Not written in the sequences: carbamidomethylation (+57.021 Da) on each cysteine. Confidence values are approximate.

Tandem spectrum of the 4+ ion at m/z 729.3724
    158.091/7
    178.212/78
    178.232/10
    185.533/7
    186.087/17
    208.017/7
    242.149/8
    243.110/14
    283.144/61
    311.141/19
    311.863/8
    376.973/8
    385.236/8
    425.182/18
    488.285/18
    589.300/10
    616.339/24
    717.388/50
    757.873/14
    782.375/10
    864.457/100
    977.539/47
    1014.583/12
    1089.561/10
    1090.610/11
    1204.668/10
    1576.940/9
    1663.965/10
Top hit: FYNAGLAYCHSK(gg)LANILFTQELAR
Assignment confidence: probable, 90%
Elemental formula: C132H200N36O37S | Share of listed intensity explained: 67% | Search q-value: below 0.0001 | Stretches of unproven order: F1-Y2, A4-A7, Y8-A14, N15-I16, E21-R24
Peak annotations:
- 864.457: y7
- 283.144: a2
- 717.388: y6
- 977.539: y8
- 616.339: y5
- 311.141: b2
- 425.182: b3
- 488.285: y4
- 186.087: int NA
- 243.110: int NAG
- 1204.668: y10
- 1089.561: y17++
- 242.149: int AGL
- 158.091: y1-NH3

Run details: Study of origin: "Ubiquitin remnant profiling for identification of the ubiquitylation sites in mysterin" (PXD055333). Sample from Homo sapiens. Experimental condition: strain: HEK293T; material: cells; extract: K-ε-GG ubiquitin remnant peptide enrichment. Digestion of the proteins employed trypsin. Acquired on Orbitrap Fusion Lumos with HCD.